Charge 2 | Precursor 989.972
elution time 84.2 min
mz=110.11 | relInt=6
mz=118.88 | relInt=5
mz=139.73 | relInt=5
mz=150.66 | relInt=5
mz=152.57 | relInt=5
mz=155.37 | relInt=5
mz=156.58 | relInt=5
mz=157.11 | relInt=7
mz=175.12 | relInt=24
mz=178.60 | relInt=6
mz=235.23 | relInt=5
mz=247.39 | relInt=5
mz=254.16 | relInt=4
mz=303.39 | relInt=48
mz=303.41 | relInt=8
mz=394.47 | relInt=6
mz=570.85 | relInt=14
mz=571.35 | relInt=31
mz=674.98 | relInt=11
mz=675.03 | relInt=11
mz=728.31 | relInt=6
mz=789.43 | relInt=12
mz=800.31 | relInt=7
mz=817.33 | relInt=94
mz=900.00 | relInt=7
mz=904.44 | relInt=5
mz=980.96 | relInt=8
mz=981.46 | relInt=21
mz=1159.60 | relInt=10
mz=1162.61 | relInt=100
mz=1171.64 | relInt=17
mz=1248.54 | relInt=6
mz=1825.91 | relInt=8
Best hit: RPSSNC(cam)DPYAVC(cam)NAIVR 60%
Explained peaks: y10 = 1162.61, b7 = 817.33, y1 = 175.12, parent-NH3++ = 981.46, parent-H2O++ = 980.96, b7-NH3 = 800.31, y1-H2O = 157.11, b2 = 254.16

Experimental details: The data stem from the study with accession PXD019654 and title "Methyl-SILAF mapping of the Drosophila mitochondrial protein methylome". The biological source of the sample is Drosophila melanogaster. Proteolytic enzyme: trypsin. For these spectra the fragmentation method was HCD.